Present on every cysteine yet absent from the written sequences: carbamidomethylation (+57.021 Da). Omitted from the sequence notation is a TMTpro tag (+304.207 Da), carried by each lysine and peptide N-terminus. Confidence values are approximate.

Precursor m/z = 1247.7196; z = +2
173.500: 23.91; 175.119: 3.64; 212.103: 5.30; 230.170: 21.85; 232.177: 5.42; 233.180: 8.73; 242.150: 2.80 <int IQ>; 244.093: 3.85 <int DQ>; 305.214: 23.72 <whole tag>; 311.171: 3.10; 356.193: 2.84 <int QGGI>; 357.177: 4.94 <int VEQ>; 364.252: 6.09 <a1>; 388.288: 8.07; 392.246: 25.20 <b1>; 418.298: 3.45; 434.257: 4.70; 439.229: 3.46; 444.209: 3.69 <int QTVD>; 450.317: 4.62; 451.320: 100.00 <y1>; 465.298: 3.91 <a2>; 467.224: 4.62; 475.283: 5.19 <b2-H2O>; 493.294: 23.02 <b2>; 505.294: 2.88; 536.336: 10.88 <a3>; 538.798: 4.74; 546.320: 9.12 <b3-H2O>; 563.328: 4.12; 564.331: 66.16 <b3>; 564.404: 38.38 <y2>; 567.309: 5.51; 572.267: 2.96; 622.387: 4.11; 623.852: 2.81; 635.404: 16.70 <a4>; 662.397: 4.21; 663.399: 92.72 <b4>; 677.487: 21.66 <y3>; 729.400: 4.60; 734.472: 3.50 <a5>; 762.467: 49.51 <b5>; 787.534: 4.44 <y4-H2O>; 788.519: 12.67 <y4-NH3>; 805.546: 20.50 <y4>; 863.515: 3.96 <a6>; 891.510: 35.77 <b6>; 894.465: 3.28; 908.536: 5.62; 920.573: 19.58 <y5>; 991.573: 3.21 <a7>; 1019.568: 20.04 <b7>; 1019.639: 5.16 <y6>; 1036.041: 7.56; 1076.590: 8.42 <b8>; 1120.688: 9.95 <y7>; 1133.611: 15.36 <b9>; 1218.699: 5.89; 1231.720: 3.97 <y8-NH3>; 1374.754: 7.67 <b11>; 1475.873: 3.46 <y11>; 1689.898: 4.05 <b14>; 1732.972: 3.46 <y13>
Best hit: STAVVEQGGIQTVDQLIK, 0.99
Modifications: only the fixed ones
Formula: C97[13C]14H190N24[15N]4O35
From protein: Programmed cell death 6-interacting protein (Pdcd6ip, Q9QZA2)
Position in protein: 426-443
Observed mass: 2493.425 Da
Residues whose order the peaks leave open: I10-Q11

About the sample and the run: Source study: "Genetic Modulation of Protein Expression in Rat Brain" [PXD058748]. Taxon: Rattus norvegicus. Sample conditions: material: whole brain. Digested with trypsin. Data were collected with HCD fragmentation on Orbitrap Fusion.